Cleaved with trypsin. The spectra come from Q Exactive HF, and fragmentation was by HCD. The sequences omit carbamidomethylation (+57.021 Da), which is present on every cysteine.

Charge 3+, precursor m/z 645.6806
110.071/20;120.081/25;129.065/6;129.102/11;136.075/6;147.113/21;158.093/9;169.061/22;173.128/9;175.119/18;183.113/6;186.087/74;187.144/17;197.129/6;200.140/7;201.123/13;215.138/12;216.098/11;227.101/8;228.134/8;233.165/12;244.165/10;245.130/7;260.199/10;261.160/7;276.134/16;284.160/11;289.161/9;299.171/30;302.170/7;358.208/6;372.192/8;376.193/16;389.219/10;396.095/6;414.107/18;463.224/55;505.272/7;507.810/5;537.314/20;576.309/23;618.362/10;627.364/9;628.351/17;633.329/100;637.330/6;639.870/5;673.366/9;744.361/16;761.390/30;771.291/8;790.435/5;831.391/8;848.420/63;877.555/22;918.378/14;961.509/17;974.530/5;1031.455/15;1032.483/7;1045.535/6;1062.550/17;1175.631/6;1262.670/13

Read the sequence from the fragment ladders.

Neutral mass 1934.020 Da (precursor m/z 645.6806, 3+).

y series read C-terminus first; origin at water plus a proton (19.018):
y1 175.119: +156.101 = R
y? 289.161: +114.042 = possibly N, or G + G
y? 376.193: +87.032 = S
y? 463.224: +87.031 = S
y? 576.309: +113.085 = L/I
y? 633.329: +57.020 = G
y? 761.390: +128.061 = Q
y? 848.420: +87.030 = S
y? 961.509: +113.089 = L/I
y? 1062.550: +101.041 = T
y? 1175.631: +113.081 = L/I
y? 1262.670: +87.039 = S
From the end of the y ladder to the whole peptide (MH+): 672.36 = an unread stretch

b series (read from the N-terminus; start 1.007, a proton):
b2 186.087: +185.080 = maybe A + N, or G + Q; order not shown
b3 299.171: +113.084 = L/I
b? 673.366: +374.195 = an unread stretch
b? 974.530: +301.164 = an unread stretch

What the steps support is [185.080 Da]L[374.195 Da]SLTLSQGLSS[114.042 Da]R; they leave the rest open. L stands for leucine or isoleucine, which have the same mass.

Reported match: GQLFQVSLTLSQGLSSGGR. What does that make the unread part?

GQ accounts for the 185.080 gap (calc. 185.080).
FQV accounts for the 374.195 gap (calc. 374.195).
GG accounts for the 114.042 gap (calc. 114.043).
Its calculated mass is 1934.022 Da, and the precursor gives 1934.020.

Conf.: near certain, 99%
What each peak is: immonium F = 120.081, a2 = 158.093, b2-NH3 = 169.061, internal-SL-CO = 173.128, y1 = 175.119, internal-SL-H2O = 183.113, b2 = 186.087, internal-LT-CO = 187.144, internal-LT-H2O = 197.129, internal-QV-CO = 200.140, internal-SL = 201.123, internal-LT = 215.138, internal-SQ = 216.098, internal-QV = 228.134, internal-LF-CO = 233.165, internal-LF = 261.160, internal-FQ = 276.134, internal-SLT-H2O = 284.160, y3 = 289.161, b3 = 299.171, internal-SLT = 302.170, y8-H2O^2+ = 372.192, y4 = 376.193, internal-QLF = 389.219, y5 = 463.224, y6 = 576.309, y7 = 633.329, b6 = 673.366, y8-NH3 = 744.361, y8 = 761.390, y9-NH3 = 831.391, y9 = 848.420, y10 = 961.509, b9 = 974.530, y11-NH3 = 1045.535, y11 = 1062.550, y12 = 1175.631, y13 = 1262.670